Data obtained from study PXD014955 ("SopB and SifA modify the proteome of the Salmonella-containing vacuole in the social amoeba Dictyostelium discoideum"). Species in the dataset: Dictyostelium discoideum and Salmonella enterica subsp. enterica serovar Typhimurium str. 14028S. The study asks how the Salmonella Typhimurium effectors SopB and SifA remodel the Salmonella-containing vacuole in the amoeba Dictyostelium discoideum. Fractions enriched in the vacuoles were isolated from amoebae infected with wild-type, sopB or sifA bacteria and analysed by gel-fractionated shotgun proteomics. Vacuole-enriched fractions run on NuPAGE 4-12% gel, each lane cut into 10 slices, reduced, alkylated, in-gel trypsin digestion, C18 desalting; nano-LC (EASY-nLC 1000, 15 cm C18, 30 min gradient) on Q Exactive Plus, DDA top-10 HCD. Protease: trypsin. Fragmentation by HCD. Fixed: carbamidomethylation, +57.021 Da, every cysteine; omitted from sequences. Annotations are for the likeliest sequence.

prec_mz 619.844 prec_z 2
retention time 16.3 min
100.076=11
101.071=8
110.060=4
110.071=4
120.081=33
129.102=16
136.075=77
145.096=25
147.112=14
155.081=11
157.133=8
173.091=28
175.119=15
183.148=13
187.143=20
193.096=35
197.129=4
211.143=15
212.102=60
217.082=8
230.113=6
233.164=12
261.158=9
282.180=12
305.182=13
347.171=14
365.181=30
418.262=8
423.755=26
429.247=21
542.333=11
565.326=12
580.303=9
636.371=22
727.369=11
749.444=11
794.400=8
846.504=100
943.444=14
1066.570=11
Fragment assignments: imm F 120.08 | y1-H2O 129.10 | imm Y 136.08 | a2 145.10 | y1 147.11 | b2-H2O 155.08 | b2 173.09 | int. PL-CO 183.15 | int. PL 211.14 | b3-H2O 212.10 | b3 230.11 | int. FI-CO 233.16 | int. FI 261.16 | int. PLA 282.18 | y3 305.18 | y4 418.26 | y8^2 423.76 | int. PLAF 429.25 | int. PLAFI 542.33 | y5 565.33 | y6 636.37 | y7 749.44 | y8 846.50 | y10 1066.57
Candidate: ATGYPLAFISAK [near certain, 99%]
Mods: none | Molecular formula: C59H91N13O16 | Cleavages seen: 9 of 11 | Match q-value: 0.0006 | Protein: Multifunctional protein pyr1-3 (pyr1-3, P20054) | Protein's organism: Dictyostelium discoideum | Precursor neutral mass: 1237.673 Da | Stretches of unproven order: A1-T2, S10-A11